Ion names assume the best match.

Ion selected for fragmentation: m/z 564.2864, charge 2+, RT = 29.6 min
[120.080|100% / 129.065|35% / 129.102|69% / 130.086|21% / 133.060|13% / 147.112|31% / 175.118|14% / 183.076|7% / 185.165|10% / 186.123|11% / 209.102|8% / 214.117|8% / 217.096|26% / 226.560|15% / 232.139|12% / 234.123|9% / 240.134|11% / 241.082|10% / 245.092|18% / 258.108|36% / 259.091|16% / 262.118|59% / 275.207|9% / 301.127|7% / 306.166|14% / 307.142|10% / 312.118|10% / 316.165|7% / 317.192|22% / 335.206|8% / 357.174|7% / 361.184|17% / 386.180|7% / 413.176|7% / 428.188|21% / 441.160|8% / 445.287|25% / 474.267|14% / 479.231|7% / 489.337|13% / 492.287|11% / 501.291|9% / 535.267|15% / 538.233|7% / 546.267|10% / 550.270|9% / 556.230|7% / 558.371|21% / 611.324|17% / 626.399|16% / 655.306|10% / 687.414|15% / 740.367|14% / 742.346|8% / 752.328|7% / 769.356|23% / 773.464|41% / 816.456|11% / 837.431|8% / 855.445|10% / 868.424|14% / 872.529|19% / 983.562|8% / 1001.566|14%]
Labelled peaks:
175.118 y1
183.076 b2
312.118 b3
317.192 y3
335.206 y6-H2O++
441.160 b4
445.287 y4
558.371 y5
687.414 y6
816.456 y7
Interpretation: [-17.0265]-QAEEELKAAR
Confidence in the match: very likely
Lower-ranked matches: none found
Modified residues: cyclisation to pyroglutamate on the N-terminus
Matched intensity: 13%
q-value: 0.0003
From protein: ATP synthase subunit b (atpF, H9UB89)
Protein's organism: Fervidobacterium pennivorans
Measured neutral mass: 1126.558 Da
Order not fixed by the main ion series: Q1-A2

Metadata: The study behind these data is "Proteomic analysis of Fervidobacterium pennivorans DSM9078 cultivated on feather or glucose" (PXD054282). The sample was taken from Fervidobacterium pennivorans DSM 9078. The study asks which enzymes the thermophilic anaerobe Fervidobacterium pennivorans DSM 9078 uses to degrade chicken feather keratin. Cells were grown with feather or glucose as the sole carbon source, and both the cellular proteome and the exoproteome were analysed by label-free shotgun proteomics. Recorded for this sample: strain: DSM 9078; genome: CP003260. Proteins were cut into peptides with trypsin. Tandem mass spectra were obtained on Orbitrap Exploris 480.